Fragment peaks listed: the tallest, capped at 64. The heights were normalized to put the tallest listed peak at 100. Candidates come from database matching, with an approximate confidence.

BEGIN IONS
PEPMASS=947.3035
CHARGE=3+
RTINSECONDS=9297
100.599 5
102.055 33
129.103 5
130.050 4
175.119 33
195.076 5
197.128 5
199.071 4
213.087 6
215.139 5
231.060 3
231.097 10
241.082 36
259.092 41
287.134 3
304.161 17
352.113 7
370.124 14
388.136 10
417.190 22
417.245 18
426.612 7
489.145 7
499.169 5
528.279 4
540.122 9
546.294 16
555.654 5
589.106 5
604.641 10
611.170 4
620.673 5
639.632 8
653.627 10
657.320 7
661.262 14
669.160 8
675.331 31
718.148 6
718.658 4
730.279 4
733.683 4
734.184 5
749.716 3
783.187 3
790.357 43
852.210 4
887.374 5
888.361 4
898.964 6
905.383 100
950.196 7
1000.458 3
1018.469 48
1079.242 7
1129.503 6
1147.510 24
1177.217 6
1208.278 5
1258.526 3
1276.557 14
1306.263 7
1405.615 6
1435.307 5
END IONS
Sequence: EEEEEEEEEEEEEEEDEN(+0.98)DDS(+79.97)K via the M+1 peak
Probability: 45%
Competing matches: EEEEEEEEEEEEEEEDENDDS(+79.97)K via the M+2 peak, probability 10%
Deamidation and a 13C precursor both add about 1 Da.
Ion assignments for the leading candidate: b2+ at 259.092, b3+ at 388.136, y1-H2O+ at 129.103, b2-H2O+ at 241.082, b3-H2O+ at 370.124, b4-H2O+ at 499.169, a1+ at 102.055, a2+ at 231.097

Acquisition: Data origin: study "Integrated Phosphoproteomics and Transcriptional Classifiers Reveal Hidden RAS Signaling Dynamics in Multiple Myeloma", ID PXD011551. Sample organism: Homo sapiens. Phosphoproteomics of human multiple myeloma cell lines to study RAS-related signaling. Here two lines, MM.1S and AMO-1, are profiled in three biological replicates each, label-free. Recorded for this sample: health: multiple myeloma; strain: AMO-1; extract: phosphopeptide enrichment (Fe3+-IMAC). Digestion of the proteins employed trypsin. For these measurements the instrument was Q Exactive Plus and fragmentation was done by HCD.